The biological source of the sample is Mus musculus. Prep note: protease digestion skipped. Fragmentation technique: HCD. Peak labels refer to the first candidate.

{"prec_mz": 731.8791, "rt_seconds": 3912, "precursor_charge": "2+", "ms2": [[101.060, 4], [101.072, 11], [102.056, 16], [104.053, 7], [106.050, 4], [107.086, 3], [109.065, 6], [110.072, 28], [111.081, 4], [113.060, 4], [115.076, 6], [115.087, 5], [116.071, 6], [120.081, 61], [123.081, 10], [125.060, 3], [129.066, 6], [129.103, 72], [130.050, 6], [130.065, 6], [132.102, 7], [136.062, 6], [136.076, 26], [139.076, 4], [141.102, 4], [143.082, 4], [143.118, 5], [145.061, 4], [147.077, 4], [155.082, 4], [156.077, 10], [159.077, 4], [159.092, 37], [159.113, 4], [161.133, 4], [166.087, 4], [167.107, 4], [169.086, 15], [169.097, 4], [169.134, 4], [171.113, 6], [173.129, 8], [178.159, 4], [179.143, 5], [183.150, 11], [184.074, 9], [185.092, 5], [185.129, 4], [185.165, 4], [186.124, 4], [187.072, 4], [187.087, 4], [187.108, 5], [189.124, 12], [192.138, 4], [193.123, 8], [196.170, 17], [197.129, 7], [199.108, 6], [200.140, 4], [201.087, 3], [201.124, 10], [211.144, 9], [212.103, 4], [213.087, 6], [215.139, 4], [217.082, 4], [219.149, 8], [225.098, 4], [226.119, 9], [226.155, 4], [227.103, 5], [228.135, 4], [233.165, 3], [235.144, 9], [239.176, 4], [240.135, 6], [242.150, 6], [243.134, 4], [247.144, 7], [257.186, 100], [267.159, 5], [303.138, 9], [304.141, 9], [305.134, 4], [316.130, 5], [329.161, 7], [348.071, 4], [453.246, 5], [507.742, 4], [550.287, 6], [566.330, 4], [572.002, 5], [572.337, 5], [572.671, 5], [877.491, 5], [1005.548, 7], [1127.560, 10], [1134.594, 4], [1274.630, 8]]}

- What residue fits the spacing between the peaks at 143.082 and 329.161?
  The peaks are 186.079 apart, matching tryptophan (W) with residue mass 186.079.

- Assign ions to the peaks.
  101.072 is Imm-Q, 102.056 is Imm-E, 115.087 is a2+, 120.081 is Imm-F, 143.082 is b2+, 159.092 is Imm-W, 171.113 is y2-H2O+, 189.124 is y2+, 329.161 is b3+, 507.742 is b9++, 877.491 is y8+, 1005.548 is y9+, 1127.560 is b10+, 1134.594 is y10+, 1274.630 is b11+

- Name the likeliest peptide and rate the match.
  AAWEQQGRSLFVA
Assignment confidence: very strong, 99%

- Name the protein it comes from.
  RIKEN cDNA B630019K06 gene (B630019K06Rik, Q7TNS5), residues 150 to 162.

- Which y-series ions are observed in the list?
  y2, y8, y9 and y10.

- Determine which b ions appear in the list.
  b2, b3, b9, b10 and b11.